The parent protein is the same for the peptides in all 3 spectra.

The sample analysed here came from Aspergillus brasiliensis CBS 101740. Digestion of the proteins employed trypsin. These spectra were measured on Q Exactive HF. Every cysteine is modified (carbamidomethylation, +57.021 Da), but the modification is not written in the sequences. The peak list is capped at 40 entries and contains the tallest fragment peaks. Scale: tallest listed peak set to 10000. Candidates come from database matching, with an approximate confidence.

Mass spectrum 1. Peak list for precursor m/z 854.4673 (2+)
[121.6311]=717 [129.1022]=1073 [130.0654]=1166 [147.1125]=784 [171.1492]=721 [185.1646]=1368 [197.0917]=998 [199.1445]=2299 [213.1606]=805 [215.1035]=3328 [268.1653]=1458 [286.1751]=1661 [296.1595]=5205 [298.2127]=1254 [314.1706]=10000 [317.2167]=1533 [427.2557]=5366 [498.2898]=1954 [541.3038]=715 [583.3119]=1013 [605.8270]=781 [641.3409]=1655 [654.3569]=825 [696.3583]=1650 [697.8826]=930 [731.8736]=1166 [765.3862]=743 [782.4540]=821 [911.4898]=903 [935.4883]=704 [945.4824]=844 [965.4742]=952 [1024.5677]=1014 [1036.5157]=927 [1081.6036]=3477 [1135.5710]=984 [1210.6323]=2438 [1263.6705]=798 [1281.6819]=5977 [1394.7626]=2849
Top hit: (ac)-ATVIAEGLEKAHEAVK
Posterior probability: 99%
Explained peaks: {"147.11": "y1", "317.22": "y3", "583.31": "y5", "654.36": "y6", "782.45": "y7", "911.49": "y8", "1024.57": "y9", "1081.60": "y10", "541.30": "y10^2", "1210.63": "y11", "605.83": "y11^2", "1281.68": "y12", "641.34": "y12^2", "1394.76": "y13", "697.88": "y13^2", "215.10": "b2", "314.17": "b3", "427.26": "b4", "498.29": "b5", "696.36": "b13^2", "731.87": "b14^2", "129.10": "y1-H2O", "1263.67": "y12-H2O", "197.09": "b2-H2O", "296.16": "b3-H2O", "286.18": "a3", "185.16": "internal VI-CO", "213.16": "internal VI"}

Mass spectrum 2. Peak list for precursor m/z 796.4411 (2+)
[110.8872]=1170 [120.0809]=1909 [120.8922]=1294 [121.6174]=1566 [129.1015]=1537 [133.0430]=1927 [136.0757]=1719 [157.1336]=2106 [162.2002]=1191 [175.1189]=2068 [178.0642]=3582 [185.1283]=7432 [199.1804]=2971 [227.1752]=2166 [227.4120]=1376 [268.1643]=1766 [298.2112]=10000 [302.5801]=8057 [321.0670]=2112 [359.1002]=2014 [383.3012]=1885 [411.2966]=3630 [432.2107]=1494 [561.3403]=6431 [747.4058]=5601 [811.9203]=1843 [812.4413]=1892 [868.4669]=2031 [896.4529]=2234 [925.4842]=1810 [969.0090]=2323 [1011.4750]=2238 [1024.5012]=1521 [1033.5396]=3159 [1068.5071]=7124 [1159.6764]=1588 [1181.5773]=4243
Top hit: IAIIIGDGYDPVAFK
Posterior probability: 99%
Explained peaks: {"561.34": "y5", "896.45": "y8", "1011.48": "y9", "1068.51": "y10", "1181.58": "y11", "185.13": "b2", "298.21": "b3", "411.30": "b4", "129.10": "y1-H2O", "157.13": "a2", "383.30": "a4", "199.18": "internal II-CO", "227.18": "internal II", "268.16": "internal PVA", "120.08": "F immonium", "136.08": "Y immonium"}

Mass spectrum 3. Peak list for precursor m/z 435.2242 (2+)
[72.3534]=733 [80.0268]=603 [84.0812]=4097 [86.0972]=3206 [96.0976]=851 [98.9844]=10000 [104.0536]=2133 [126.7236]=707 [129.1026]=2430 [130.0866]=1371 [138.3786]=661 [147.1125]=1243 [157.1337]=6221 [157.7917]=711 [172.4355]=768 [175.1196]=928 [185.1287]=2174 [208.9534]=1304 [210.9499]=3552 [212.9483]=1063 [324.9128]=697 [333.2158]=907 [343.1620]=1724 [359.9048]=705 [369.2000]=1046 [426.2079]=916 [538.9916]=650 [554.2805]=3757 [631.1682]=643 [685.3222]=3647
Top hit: ALMANHGR
Posterior probability: 95%
Explained peaks: {"175.12": "y1", "369.20": "y3", "554.28": "y5", "685.32": "y6", "343.16": "y6^2", "185.13": "b2", "157.13": "a2", "86.10": "L/I immonium", "104.05": "M immonium"}

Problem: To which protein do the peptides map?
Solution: Catalase (ASPBRDRAFT_130627, A0A1L9UD77).

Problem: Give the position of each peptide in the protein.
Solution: ATVIAEGLEKAHEAVK (2-17), ALMANHGR (533-540), IAIIIGDGYDPVAFK (562-576).

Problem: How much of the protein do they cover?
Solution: They cover 39 of 748 residues (5%).